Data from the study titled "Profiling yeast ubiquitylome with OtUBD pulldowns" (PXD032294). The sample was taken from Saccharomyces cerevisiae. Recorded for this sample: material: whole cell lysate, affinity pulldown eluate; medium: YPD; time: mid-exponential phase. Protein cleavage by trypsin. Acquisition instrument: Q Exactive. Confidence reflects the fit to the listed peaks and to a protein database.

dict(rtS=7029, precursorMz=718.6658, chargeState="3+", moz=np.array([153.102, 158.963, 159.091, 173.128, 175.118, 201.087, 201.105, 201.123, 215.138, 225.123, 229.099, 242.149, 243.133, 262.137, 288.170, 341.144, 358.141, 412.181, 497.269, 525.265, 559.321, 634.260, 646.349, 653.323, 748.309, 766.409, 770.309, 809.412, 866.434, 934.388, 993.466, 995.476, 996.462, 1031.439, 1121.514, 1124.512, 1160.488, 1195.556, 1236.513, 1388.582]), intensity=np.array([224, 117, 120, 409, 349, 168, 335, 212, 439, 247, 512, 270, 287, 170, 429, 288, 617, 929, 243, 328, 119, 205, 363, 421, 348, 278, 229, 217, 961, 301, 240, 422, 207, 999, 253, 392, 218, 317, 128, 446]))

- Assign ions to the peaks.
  {"262.137": "y2 +DK", "634.260": "y6", "748.309": "y7 +N", "934.388": "y8 +W", "1031.439": "y9 +P", "1160.488": "y10 +E", "1388.582": "y12 +PM", "242.149": "b2 +LQ", "653.323": "b6", "766.409": "b7 +I", "225.123": "b2-NH3", "341.144": "internal-PEN", "358.141": "internal-PME", "412.181": "internal-PENA", "525.265": "internal-PENAI", "159.091": "Imm-W"}

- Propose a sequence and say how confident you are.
  LQPENAIPMEPWNGEADDK
Conf.: 99%

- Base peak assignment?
  m/z: 1031.439 | Ion: y9 | Description: the last 9 residues (PWNGEADDK), charge 1+

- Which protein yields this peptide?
  Mitochondrial import inner membrane translocase subunit TIM50 (TIM50, Q02776), residues 301 to 319.